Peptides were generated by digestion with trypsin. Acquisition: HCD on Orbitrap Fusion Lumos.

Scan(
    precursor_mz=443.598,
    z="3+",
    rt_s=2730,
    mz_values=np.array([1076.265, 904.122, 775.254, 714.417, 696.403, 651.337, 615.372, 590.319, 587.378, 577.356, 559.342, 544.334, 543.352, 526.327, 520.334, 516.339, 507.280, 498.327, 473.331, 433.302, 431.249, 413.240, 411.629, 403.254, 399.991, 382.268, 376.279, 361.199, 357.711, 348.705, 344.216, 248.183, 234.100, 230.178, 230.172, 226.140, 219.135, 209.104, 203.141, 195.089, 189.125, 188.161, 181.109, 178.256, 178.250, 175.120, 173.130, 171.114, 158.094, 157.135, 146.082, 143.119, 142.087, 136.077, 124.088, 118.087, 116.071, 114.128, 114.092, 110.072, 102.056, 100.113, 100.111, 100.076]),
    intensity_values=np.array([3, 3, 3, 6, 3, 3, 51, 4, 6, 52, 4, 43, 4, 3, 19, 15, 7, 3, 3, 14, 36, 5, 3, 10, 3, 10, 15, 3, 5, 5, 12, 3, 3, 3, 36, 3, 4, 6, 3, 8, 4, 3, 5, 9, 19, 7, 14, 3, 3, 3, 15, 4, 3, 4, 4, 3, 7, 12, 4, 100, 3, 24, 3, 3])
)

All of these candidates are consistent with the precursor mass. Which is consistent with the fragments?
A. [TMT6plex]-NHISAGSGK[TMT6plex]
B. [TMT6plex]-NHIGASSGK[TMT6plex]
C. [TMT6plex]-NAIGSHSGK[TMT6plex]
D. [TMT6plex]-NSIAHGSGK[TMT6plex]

[TMT6plex]-NSIAHGSGK[TMT6plex], labeled D. Matched b and y ion counts: 5 for A, 4 for B, 4 for C and 10 for D.

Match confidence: 99%
Peaks accounted for: 110.072 H immonium | 577.356 y4 | 615.372 b4 | 544.334 b3 | 230.172 tag ion | 431.249 b2 | 520.334 y3 | 376.279 y1 | 516.339 a3 | 433.302 y2 | 344.216 b1 | 403.254 a2 | 195.089 int HG | 587.378 a4 | 209.104 int AH | 714.417 y5 | 348.705 y5-18(2+) | 413.240 b2-18 | 181.109 int AH-28 | 357.711 y5(2+) | 559.342 y4-18 | 696.403 y5-18 | 526.327 b3-18